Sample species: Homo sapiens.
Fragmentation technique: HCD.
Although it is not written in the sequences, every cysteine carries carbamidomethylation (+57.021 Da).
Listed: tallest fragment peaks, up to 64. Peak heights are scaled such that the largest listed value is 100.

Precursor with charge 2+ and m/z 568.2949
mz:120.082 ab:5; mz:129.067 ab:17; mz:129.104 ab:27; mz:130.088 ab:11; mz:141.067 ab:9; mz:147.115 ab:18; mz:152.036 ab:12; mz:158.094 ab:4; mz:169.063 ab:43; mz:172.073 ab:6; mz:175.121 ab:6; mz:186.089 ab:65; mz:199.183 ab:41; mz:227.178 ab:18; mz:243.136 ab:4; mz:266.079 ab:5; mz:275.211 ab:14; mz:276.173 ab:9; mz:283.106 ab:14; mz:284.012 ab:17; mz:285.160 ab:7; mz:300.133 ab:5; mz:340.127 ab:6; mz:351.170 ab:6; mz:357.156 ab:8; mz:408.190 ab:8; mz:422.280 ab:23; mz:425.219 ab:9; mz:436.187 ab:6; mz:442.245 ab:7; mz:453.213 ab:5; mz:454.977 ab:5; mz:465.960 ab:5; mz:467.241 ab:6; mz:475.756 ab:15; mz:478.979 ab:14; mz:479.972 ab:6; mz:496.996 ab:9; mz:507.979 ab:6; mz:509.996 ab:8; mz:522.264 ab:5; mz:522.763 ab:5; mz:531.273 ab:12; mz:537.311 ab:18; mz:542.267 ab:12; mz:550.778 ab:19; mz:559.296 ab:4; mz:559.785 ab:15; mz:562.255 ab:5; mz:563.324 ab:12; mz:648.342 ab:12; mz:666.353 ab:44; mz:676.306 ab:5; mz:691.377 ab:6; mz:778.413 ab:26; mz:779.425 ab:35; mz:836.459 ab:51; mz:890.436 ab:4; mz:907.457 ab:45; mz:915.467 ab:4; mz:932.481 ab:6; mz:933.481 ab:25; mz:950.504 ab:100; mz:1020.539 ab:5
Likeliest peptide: GQNGIEDFKK (prob. 99%)
PTMs: none; Backbone bonds with an ion: 8 of 9; Measured neutral mass: 1134.575 Da; Order not shown by the fragments: G1-Q2
Matched peaks: y1 +K = 147.115, y2 +K = 275.211, y3 +F = 422.280, y4 +D = 537.311, y5 +E = 666.353, y7 +GI = 836.459, y8 +N = 950.504, y8 2+ = 475.756, b2 +GQ = 186.089, b3 +N = 300.133, b4 +G = 357.156, y1-H2O = 129.104, y1-NH3 = 130.088, y5-H2O = 648.342, y8-NH3 = 933.481, y8-NH3 2+ = 467.241, y9-NH3 2+ = 531.273, b2-NH3 = 169.063, b3-NH3 = 283.106, b4-NH3 = 340.127, b5-NH3 = 453.213, a2 = 158.094, prec-H2O 2+ = 559.296, prec-NH3 2+ = 559.785, internal-NG = 172.073, internal-IE = 243.136, internal-FK = 276.173, internal-NGI = 285.160, imm F = 120.082
Likely co-fragmented peptide: LLESQSTSLR (2+), giving y1 = 175.121, b2 = 227.178, y5 = 563.324, y6 = 691.377, y7 = 778.413, y8 = 907.457, y9 = 1020.539